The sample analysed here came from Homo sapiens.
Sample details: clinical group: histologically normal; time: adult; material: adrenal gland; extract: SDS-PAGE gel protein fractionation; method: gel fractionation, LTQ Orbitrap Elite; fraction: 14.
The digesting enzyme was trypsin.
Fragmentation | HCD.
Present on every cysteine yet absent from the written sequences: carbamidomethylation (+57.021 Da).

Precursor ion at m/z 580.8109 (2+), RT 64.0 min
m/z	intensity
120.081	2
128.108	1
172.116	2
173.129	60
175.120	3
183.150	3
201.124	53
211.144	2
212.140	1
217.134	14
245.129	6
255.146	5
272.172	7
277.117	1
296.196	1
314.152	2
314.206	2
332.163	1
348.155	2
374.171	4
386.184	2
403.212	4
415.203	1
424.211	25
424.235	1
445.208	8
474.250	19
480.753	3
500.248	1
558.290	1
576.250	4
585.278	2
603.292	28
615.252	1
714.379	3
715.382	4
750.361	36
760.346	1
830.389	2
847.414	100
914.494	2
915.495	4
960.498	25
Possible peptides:
1) TVLPFEAMPR, very high
Chemical formula: C53H85N13O14S; Monoisotopic mass: 1159.6060 Da; Precursor error: +1.1 ppm; Explained intensity: 94%; Organism: Homo sapiens; Precursor neutral mass: 1159.607 Da; Residues the ladder does not order: T1-V2
Annotated peaks:
120.081  imm F
173.129  a2
175.120  y1
183.150  internal LP-CO
201.124  b2
211.144  internal LP
217.134  internal PF-CO
245.129  internal PF
255.146  y2-NH3
272.172  y2
277.117  internal FE
296.196  b3-H2O
314.206  b3
348.155  internal FEA
374.171  internal PFE
386.184  y3-NH3
403.212  y3
415.203  y7-H2O^2
424.211  y7^2
445.208  internal PFEA
474.250  y4
480.753  y8^2
576.250  internal PFEAM
585.278  y5-H2O
603.292  y5
750.361  y6
830.389  y7-NH3
847.414  y7
960.498  y8